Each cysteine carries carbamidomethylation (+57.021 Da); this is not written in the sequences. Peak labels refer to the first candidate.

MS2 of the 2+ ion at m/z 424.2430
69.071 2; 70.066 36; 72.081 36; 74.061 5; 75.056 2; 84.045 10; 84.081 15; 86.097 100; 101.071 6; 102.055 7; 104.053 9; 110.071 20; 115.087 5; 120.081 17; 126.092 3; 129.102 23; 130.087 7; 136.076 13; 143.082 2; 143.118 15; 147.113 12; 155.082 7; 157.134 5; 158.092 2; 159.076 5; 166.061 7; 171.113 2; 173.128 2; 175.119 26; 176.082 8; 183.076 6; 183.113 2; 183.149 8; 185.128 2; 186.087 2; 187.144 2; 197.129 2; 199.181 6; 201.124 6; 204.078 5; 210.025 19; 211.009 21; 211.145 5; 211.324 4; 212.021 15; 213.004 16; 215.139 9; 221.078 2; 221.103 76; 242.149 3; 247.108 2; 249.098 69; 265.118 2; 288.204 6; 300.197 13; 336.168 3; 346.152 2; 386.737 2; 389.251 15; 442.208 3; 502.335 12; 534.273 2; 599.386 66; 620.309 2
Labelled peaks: 175.119 [y1+ +R], 288.204 [y2+ +L], 389.251 [y3+ +T], 502.335 [y4+ +L], 599.386 [y5+ +P], 300.197 [y5++], 249.098 [b2+ +(-17.03)-QH], 346.152 [b3+ +P], 158.092 [y1-NH3+], 442.208 [b4-NH3+], 84.045 [a1+], 221.103 [a2+], 183.149 [internal-PL-CO], 187.144 [internal-LT-CO], 197.129 [internal-LT-H2O], 211.145 [internal-PL], 215.139 [internal-LT], 70.066 [imm(P)], 74.061 [imm(T)], 86.097 [imm(L/I)], 101.071 [imm(Q)], 110.071 [imm(H)]
Match: (-17.03)-QHPLTLR
Assignment confidence: confident
Molecular formula: C38H62N12O10; Calculated monoisotopic mass: 846.4712 Da; Intensity explained: 60%; Bond coverage: 5 of 6; Measured neutral mass: 846.471 Da

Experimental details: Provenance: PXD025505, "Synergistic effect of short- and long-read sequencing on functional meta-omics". Experimental condition: organism: human gut metagenome; material: feces; clinical group: healthy; extract: protein fraction from sequential DNA/RNA/protein extraction, in-gel tryptic digest. The peptides result from digestion with trypsin. Acquisition was done on Q Exactive HF.